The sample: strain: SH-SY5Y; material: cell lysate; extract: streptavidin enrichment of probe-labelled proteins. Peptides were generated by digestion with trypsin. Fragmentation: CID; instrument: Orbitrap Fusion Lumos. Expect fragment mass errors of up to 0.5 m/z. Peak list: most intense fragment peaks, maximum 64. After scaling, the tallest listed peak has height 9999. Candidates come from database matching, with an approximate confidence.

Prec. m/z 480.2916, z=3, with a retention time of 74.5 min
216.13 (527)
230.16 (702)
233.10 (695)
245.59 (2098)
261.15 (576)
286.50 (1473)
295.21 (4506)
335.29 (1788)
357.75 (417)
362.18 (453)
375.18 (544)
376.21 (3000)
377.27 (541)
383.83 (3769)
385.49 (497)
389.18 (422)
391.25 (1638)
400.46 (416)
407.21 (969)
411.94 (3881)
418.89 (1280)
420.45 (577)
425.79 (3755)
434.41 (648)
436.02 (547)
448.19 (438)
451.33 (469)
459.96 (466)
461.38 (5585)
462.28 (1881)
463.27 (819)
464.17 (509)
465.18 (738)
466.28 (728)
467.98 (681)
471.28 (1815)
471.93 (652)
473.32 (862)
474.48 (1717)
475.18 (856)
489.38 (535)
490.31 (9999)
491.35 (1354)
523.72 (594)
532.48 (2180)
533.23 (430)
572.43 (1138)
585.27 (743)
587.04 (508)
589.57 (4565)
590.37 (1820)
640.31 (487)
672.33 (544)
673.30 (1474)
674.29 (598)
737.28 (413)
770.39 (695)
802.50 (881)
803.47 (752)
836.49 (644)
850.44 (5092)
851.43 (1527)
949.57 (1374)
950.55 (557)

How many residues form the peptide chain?
It contains 10 residues.

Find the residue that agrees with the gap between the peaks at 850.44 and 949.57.
Spacing 99.13 -> valine (V), residue mass 99.07.

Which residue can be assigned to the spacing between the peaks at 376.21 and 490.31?
Difference 114.10, in line with asparagine (N) (residue mass 114.04).

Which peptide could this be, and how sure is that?
FLLHEPIVNK[TMT6plex]
ID confidence: 99%
Competing matches: none found

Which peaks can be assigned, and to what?
233.10: a2
245.59: y2²⁺
261.15: b2
295.21: y3²⁺
376.21: y1
377.27: y1 13C
400.46: y5²⁺
425.79: b7²⁺
473.32: y2-NH3
474.48: precursor-H2O³⁺
475.18: b8²⁺
490.31: y2
491.35: y2 13C
532.48: b9²⁺
572.43: y3-NH3
589.57: y3 or y8²⁺
640.31: b5
850.44: b7
851.43: b7 13C
949.57: b8
950.55: b8 13C